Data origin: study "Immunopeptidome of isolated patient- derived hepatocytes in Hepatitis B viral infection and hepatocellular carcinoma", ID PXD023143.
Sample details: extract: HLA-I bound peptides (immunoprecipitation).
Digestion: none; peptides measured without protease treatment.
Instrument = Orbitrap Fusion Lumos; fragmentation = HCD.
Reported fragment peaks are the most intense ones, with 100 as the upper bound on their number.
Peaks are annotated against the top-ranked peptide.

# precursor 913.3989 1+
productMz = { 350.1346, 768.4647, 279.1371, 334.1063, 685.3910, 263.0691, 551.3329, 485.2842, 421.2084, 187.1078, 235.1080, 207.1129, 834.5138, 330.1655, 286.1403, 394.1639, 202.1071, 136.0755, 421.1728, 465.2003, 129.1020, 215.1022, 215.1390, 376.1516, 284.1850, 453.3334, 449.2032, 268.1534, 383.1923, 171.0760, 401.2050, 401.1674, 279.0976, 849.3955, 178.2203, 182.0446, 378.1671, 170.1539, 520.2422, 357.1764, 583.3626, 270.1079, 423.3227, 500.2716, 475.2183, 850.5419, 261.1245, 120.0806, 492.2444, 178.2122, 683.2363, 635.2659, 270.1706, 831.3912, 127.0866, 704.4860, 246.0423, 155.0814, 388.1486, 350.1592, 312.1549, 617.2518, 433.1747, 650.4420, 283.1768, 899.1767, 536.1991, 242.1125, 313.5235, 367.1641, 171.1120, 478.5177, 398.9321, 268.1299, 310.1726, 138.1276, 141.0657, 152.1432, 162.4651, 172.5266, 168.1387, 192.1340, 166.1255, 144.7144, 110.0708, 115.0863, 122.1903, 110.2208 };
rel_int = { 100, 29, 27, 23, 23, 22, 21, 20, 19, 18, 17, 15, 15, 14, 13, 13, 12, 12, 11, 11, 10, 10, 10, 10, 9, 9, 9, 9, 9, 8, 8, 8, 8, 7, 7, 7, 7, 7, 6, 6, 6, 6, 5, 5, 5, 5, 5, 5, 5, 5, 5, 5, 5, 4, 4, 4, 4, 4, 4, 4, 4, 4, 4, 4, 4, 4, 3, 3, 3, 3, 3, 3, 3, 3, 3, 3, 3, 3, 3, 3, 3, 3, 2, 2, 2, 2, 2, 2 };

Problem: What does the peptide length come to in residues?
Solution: Peptide length = 8 residues.

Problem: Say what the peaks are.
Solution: y2 +M(+15.99)L = 279.1371, y3 +D = 394.1639, y4 +A = 465.2003, b2 +AY = 235.1080, b3 +D = 350.1346, b4 +V = 449.2032, b5 +A = 520.2422, b6 +D = 635.2659, y2-CH4SO = 215.1390, y2-H2O = 261.1245, y3-CH4SO = 330.1655, y3-H2O = 376.1516, y4-CH4SO = 401.2050, y5-CH4SO = 500.2716, b6-H2O = 617.2518, a2 = 207.1129, a4 = 421.2084, a5 = 492.2444, precursor-CH4SO = 849.3955, internal DVA = 286.1403, internal ADM(+15.99) = 334.1063, internal YDV = 378.1671, internal DVAD = 401.1674, internal VADM(+15.99) = 433.1747, Imm-Y = 136.0755

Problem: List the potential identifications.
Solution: AYDVADM(+15.99)L (near certain, 99%)

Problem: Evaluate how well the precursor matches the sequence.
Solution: Error in ppm: +1.9 (calculated m/z 913.3972).

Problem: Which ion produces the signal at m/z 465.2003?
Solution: The peak at m/z 465.2003 is assigned to y4, which represents the last 4 residues (ADML), charge 1+.

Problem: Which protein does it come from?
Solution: Rho GTPase-activating protein 7 (DLC1, Q96QB1), residues 1143 to 1150.

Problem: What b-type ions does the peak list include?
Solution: b2, b3, b4, b5 and b6.